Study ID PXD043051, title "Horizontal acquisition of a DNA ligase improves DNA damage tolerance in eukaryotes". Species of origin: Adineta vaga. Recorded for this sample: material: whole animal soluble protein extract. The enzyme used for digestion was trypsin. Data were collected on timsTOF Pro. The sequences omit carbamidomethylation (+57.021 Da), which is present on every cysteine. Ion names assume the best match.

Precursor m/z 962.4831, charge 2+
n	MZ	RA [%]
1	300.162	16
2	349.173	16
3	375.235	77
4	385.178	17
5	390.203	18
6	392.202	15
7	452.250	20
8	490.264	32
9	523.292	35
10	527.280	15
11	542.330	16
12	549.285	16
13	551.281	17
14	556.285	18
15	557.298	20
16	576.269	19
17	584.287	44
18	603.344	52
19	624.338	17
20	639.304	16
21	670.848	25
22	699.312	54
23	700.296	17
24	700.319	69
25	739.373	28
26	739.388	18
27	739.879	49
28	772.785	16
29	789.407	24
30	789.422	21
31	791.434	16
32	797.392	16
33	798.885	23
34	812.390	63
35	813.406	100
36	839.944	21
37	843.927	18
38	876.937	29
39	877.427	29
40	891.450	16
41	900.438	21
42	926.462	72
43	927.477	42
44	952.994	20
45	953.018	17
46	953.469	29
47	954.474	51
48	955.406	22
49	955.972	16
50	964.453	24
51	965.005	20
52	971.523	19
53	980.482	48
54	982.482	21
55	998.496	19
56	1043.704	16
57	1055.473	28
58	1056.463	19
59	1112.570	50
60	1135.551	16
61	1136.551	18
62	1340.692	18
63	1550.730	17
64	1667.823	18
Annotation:
375.235	y3
490.264	y4
556.285	a5
584.287	b5
603.344	y5
670.848	y12^2+
699.312	b6
739.373	y13^2+
739.879	y13^2+ 13C
789.407	y7
812.390	b7
877.427	y15^2+
926.462	y8
953.469	parent-H2O^2+
980.482	b9-H2O
998.496	b9
1112.570	y10
1135.551	b10
1136.551	b10 13C
1340.692	y12
Candidate: VAEFHDISVHADLDSLR (prob. 99%)
Modified residues: none | Formula: C84H130N24O28 | Share of listed intensity explained: 43% | Backbone bonds with an ion: 10 of 16 | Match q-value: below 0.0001 | Residues the ladder does not order: V1-A2, E3-F4, S8-V9, A11-D12, S15-R17